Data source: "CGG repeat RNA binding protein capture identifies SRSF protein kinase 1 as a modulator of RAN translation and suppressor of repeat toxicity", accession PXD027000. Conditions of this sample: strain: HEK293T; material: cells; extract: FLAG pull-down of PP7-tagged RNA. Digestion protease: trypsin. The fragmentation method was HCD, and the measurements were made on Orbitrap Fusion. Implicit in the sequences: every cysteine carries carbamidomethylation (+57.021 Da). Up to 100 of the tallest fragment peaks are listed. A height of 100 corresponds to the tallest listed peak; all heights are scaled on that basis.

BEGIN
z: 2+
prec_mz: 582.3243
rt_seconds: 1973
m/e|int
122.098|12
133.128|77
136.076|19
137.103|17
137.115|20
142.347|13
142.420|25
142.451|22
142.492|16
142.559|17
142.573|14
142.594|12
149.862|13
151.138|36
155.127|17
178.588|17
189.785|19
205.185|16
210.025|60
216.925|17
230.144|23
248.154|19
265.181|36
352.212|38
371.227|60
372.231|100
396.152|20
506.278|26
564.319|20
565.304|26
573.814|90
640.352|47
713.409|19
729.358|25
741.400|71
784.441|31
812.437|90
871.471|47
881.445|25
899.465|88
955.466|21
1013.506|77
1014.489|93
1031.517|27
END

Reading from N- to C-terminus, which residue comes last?
Lysine, i.e. K.

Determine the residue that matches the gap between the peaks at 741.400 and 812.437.
The gap equals 71.037 and corresponds to alanine (A), which has a residue mass of 71.037.

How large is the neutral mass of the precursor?
1162.634 Da, where the mass equals 2 times (m/z − 1.00728).

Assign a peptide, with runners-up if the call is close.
{"R(+6)LSYNTASNK(+4)": "99%"}

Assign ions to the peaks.
* 133.13 = y1-18
* 136.08 = Y immonium
* 151.14 = y1
* 248.15 = y2-17
* 265.18 = y2
* 352.21 = y3
* 506.28 = y5-18
* 573.81 = precursor-17^2
* 640.35 = b5
* 741.40 = b6
* 784.44 = a7
* 812.44 = b7
* 871.47 = a8
* 881.45 = b8-18
* 899.47 = b8
* 1013.51 = b9